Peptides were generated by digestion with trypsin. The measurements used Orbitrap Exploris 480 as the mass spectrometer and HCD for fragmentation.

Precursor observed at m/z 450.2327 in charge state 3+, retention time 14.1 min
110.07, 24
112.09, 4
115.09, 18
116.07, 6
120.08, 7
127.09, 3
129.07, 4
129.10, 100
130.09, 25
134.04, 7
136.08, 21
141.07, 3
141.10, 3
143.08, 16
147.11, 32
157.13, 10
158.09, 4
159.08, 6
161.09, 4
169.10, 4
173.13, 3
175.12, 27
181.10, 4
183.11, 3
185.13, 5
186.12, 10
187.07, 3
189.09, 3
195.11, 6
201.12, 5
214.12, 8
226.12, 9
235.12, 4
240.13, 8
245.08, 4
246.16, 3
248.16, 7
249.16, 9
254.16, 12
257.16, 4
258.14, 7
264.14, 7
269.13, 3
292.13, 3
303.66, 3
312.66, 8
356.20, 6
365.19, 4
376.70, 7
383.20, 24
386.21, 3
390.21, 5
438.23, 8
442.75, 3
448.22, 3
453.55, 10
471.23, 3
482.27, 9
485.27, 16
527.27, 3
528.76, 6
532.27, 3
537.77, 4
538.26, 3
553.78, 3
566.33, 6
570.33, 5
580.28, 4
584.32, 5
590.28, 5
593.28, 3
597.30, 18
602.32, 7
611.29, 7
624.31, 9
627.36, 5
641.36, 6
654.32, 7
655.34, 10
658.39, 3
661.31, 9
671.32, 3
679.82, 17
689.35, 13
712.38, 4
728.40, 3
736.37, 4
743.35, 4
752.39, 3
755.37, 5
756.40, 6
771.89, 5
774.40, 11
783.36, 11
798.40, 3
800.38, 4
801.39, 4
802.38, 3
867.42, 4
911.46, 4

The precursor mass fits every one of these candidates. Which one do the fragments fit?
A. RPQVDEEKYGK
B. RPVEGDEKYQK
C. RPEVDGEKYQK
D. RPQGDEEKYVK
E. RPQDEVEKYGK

C fits best.

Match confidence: 0.99
What each peak is: 147.11 y1, 438.23 y3, 566.33 y4, 752.39 y6, 376.70 y6(2+), 867.42 y7, 254.16 b2, 383.20 b3, 482.27 b4, 597.30 b5, 654.32 b6, 783.36 b7, 911.46 b8, 537.77 b9(2+), 129.10 y1-H2O, 130.09 y1-NH3, 257.16 y2-H2O, 258.14 y2-NH3, 365.19 b3-H2O, 528.76 b9-H2O(2+), 593.28 b10-NH3(2+), 755.37 a7, 112.09 immonium R-NH3, 136.08 immonium Y